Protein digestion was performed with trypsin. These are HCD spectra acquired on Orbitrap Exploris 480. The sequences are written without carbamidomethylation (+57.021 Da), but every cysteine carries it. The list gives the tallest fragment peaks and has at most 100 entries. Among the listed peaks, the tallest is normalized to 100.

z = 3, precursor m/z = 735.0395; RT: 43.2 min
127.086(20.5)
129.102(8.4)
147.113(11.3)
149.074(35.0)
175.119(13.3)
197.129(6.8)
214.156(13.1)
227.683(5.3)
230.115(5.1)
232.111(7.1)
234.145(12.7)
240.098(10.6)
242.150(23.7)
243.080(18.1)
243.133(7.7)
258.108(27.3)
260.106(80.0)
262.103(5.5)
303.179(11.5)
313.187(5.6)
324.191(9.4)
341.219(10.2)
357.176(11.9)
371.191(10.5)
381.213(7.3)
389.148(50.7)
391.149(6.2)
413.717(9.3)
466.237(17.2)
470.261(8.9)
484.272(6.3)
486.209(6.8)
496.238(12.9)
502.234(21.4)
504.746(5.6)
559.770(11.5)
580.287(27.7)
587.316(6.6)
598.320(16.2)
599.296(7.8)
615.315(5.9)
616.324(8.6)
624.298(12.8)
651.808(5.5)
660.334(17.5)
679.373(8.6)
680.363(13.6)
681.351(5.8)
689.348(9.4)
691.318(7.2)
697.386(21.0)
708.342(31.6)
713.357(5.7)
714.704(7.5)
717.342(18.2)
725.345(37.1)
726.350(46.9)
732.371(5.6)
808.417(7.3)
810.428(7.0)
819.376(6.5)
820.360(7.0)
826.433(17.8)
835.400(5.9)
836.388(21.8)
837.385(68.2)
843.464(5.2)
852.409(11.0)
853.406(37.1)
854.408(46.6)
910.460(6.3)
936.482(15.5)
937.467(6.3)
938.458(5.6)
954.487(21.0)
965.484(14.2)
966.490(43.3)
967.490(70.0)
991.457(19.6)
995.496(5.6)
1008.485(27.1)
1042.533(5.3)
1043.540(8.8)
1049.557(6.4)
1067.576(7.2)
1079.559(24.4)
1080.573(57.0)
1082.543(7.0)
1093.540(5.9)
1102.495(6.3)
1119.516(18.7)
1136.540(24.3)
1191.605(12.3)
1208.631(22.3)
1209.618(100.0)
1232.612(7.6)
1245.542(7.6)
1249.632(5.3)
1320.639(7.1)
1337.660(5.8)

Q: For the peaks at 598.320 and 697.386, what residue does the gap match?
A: Gap 99.066: valine (V), residue mass 99.068.

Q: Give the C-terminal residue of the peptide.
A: Arginine, symbol R.

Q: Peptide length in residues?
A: 17 residues in total.

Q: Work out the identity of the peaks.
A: 175.119 y1+ +R, 303.179 y2+ +Q, 466.237 y3+ +Y, 580.287 y4+ +N, 708.342 y5+ +Q, 837.385 y6+ +E, 1008.485 y7+ +K[Carbamyl], 504.746 y7++, 1136.540 y8+ +Q, 1249.632 y9+ +I, 689.348 y10++ +Q, 242.150 b2+ +QL, 341.219 b3+ +V, 470.261 b4+ +E, 598.320 b5+ +Q, 697.386 b6+ +V, 826.433 b7+ +E, 954.487 b8+ +Q, 1067.576 b9+ +I, 691.318 y5-NH3+, 819.376 y6-H2O+, 820.360 y6-NH3+, 991.457 y7-NH3+, 496.238 y7-NH3++, 1119.516 y8-NH3+, 559.770 y8-H2O++, 1232.612 y9-NH3+, 324.191 b3-NH3+, 679.373 b6-H2O+, 680.363 b6-NH3+, 808.417 b7-H2O+, 936.482 b8-H2O+, 937.467 b8-NH3+, 1049.557 b9-H2O+, 214.156 a2+, 357.176 int VEQ, 371.191 int EQI

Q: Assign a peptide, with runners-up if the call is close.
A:
1. QLVEQVEQIQK[Carbamyl]EQNYQR	90%

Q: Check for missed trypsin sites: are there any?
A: No missed cleavages.

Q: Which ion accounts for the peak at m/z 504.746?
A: m/z 504.746 is assigned as y7++, that is, the last 7 residues (KEQNYQR), charge 2+.

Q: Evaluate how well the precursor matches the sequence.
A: Against the calculated m/z of 735.0416, the error is -2.8 ppm.

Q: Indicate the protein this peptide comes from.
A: Transmembrane emp24 domain-containing protein 9 (TMED9, Q9BVK6), residues 170 to 186.